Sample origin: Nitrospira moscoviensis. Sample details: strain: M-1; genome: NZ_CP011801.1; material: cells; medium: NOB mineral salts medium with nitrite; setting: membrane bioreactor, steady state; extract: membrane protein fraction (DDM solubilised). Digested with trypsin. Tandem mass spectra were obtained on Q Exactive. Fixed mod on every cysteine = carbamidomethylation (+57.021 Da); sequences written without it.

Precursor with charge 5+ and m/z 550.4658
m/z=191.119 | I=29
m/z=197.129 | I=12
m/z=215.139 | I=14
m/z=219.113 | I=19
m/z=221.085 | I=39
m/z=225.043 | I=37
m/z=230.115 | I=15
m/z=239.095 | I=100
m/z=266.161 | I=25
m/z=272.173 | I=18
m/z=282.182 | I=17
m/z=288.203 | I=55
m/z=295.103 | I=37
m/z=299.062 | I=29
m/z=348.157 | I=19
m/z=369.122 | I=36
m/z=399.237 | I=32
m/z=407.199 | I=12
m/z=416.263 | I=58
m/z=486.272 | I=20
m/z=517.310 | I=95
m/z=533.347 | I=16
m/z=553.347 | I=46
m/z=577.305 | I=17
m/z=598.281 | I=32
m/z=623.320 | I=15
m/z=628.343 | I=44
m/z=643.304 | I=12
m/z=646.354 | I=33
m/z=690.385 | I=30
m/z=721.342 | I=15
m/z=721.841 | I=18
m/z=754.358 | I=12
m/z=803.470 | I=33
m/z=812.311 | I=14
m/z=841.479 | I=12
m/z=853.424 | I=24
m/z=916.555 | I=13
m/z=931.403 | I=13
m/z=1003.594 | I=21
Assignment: HKLEDMVKDSEEHVDYFETQLR, probable, 90%
PTMs: none | Formula: C119H182N32O41S | Calculated mass: 2747.2861 Da | Mass error: +2.4 ppm | Intensity explained: 40% | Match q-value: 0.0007 | Source protein: Bacterioferritin (bfrA, A0A0K2G9N6) | Location: 118-139 | Species: Nitrospira moscoviensis | Precursor neutral mass: 2747.293 Da | Order not shown by the fragments: H1-K2, L3-D5, K8-E12, H13-D15, Y16-F17, L21-R22
Explained peaks:
* 266.16 = b2
* 288.20 = y2
* 399.24 = y3-NH3
* 416.26 = y3
* 517.31 = y4
* 598.28 = b15^3
* 623.32 = b5
* 628.34 = y5-H2O
* 646.35 = y5
* 721.34 = b12^2
* 721.84 = b12^2 M+1
* 754.36 = b6
* 853.42 = b7